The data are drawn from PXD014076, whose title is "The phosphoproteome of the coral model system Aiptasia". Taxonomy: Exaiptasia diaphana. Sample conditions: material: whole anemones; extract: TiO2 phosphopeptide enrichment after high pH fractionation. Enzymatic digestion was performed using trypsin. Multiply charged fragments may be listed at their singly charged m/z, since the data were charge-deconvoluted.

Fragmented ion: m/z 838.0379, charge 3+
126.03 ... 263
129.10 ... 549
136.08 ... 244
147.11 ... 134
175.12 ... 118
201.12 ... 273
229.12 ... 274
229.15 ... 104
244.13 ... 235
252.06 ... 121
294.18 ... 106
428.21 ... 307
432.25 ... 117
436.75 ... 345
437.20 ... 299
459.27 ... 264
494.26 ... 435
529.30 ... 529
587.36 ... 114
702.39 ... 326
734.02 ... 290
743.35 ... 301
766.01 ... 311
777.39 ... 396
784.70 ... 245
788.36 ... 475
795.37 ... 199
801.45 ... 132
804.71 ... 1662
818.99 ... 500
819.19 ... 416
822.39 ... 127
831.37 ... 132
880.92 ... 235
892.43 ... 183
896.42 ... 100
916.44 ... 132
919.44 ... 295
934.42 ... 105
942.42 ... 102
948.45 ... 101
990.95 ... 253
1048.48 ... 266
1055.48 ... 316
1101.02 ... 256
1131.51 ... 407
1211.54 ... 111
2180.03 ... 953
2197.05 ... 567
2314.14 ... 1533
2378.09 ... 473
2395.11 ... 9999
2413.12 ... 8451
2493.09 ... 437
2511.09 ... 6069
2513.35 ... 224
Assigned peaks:
- imm(Y), 136.08
- y1, 175.12
- y5 2+, 294.18
- y8 2+, 436.75
- y4, 459.27
- y9 2+, 494.26
- y5, 587.36
- y6, 702.39
- y20 3+, 766.01
- b7-NH3, 788.36
- y7, 801.45
- b9, 1055.48
- b11-H3PO4, 1211.54
Rank 1: TDGRVEFSYS(ph)STDDAVDKGQVR - weak, 40% / TDGRVEFSYSS(ph)TDDAVDKGQVR - very weak, 35% / TDGRVEFSYSST(ph)DDAVDKGQVR - very weak, 15%
The site of the modification is ambiguous.
Measured neutral mass: 2511.092 Da